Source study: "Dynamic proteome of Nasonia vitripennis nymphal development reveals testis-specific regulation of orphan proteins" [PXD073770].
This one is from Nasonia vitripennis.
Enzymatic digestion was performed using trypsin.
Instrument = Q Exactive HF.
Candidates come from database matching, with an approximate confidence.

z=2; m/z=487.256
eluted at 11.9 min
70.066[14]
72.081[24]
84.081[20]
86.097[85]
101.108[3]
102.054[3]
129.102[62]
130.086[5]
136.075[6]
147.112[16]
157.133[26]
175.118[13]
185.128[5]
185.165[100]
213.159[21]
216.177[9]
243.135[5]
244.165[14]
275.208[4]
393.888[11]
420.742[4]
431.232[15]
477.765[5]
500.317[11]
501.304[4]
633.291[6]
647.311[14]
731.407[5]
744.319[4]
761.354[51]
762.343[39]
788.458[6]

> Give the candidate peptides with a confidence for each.
LVNSEANAR (98%)

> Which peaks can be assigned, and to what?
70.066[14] [none]
72.081[24] [imm. V]
84.081[20] [none]
86.097[85] [imm. L/I]
101.108[3] [none]
102.054[3] [imm. E]
129.102[62] [none]
130.086[5] [none]
136.075[6] [none]
147.112[16] [none]
157.133[26] [none]
175.118[13] [y(1)+]
185.128[5] [none]
185.165[100] [a(2)+]
213.159[21] [b(2)+]
216.177[9] [none]
243.135[5] [none]
244.165[14] [none]
275.208[4] [none]
393.888[11] [none]
420.742[4] [none]
431.232[15] [y(4)+]
477.765[5] [none]
500.317[11] [none]
501.304[4] [none]
633.291[6] [none]
647.311[14] [y(6)+]
731.407[5] [none]
744.319[4] [y(7)-NH3+]
761.354[51] [y(7)+]
762.343[39] [none]
788.458[6] [none]